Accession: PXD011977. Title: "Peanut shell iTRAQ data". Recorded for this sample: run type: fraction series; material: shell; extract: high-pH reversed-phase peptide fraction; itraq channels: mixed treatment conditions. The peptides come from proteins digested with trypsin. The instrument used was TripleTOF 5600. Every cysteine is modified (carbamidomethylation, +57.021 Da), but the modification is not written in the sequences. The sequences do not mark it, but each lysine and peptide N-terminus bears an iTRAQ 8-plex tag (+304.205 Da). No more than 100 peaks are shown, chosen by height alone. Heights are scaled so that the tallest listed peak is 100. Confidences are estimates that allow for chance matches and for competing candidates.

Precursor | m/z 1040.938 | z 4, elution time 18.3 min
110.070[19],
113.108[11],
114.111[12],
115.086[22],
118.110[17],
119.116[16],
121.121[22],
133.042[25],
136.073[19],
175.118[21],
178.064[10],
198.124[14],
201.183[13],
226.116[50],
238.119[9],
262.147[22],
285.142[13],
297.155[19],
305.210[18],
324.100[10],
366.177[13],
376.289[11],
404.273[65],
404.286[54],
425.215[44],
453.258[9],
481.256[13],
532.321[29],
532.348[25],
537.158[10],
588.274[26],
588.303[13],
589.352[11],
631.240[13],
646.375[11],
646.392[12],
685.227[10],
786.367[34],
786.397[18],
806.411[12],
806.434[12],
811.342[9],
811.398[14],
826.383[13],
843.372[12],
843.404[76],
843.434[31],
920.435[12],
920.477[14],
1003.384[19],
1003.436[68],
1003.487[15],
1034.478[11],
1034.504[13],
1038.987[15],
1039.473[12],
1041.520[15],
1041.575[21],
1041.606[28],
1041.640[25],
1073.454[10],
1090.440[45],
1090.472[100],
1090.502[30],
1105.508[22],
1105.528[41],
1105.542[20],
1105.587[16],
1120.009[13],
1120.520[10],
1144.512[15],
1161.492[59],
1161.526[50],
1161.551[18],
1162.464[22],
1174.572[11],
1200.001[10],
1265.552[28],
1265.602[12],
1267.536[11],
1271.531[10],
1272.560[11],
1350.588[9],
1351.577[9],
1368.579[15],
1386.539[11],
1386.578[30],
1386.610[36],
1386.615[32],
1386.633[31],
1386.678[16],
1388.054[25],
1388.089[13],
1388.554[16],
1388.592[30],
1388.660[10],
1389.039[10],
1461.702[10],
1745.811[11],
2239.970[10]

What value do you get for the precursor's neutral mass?
The m/z less the proton mass (1.00728), all multiplied by 4, is 4159.723 Da.

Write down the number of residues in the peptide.
33 amino acid residues.

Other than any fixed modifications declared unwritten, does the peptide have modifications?
None.

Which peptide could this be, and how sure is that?
VQGGCNNACPVFHSNEYCCTDPQASCGPTYYSR
Chance of being right: 0.99
Competing matches: none

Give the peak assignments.
110.07: Imm-H; 113.11: reporter; 114.11: reporter; 118.11: reporter; 119.12: reporter; 121.12: reporter; 133.04: Imm-C(cam); 136.07: Imm-Y; 175.12: y1; 198.12: internal PQ-CO; 226.12: internal PQ; 262.15: y2; 297.16: internal PQA; 305.21: cleaved tag; 324.10: internal YC; 376.29: a1; 404.29: b1; 425.22: y3; 481.26: internal PVFH; 532.35: b2; 588.27: y4; 589.35: b3; 646.38: b4; 786.37: y6; 806.41: b5; 826.38: y7-NH3; 843.40: y7; 920.44: b6; 1003.44: y8; 1034.50: b7; 1073.45: y9-NH3; 1090.47: y9; 1105.54: b8; 1120.01: b17++; 1120.52: b17++ isotope; 1161.49: y10; 1200.00: b18++; 1265.55: b9; 1271.53: y11-H2O; 1368.58: y12-H2O; 1386.61: y12; 1388.05: b21++; 1388.55: b21++ isotope; 1461.70: b11; 1745.81: b13

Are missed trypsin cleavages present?
None.

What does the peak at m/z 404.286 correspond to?
Peak m/z 404.286 -> b1: the first residue (V), charge 1+.